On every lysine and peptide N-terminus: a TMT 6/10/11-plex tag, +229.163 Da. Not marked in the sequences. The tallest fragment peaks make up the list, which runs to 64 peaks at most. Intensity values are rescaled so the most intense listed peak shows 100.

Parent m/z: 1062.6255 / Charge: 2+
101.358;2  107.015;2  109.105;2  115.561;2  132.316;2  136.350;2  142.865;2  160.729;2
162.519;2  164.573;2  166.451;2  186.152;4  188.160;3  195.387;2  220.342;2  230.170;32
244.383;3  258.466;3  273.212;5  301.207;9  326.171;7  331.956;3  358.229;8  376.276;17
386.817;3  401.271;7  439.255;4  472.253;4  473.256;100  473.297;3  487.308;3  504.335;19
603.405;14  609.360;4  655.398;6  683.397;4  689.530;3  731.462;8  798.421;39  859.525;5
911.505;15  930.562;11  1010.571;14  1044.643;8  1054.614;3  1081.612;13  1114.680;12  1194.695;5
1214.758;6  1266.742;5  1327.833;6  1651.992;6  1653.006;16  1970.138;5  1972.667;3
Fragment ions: 376.276 y1+ +K | 504.335 y2+ +Q | 603.405 y3+ +V | 731.462 y4+ +Q | 859.525 y5+ +Q | 930.562 y6+ +A | 1114.680 y8+ +AL | 1651.992 y13+ | 301.207 b1+ +A | 358.229 b2+ +G | 473.256 b3+ +D | 683.397 b5+ +PL | 798.421 b6+ +D | 911.505 b7+ +L | 1010.571 b8+ +V | 1081.612 b9+ +A | 1194.695 b10+ +L | 487.308 y2-NH3+ | 273.212 a1+ | 655.398 a5+ | 326.171 internal DPL | 439.255 internal PLDL | 609.360 internal PLDLVA | 230.170 whole tag
Interpretation: AGDPLDLVALAQQVQK (0.99)
Modified residues: only the fixed ones | Formula: C89[13C]8H164N22[15N]2O28 | Matched intensity: 76% | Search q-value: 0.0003 | Order not fixed by the main ion series: P4-L5

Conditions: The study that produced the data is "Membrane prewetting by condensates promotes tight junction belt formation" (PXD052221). This sample is of Canis lupus familiaris origin. Sample conditions: strain: MDCK-II. The peptides result from digestion with trypsin. The instrument in this experiment was Orbitrap Fusion Lumos.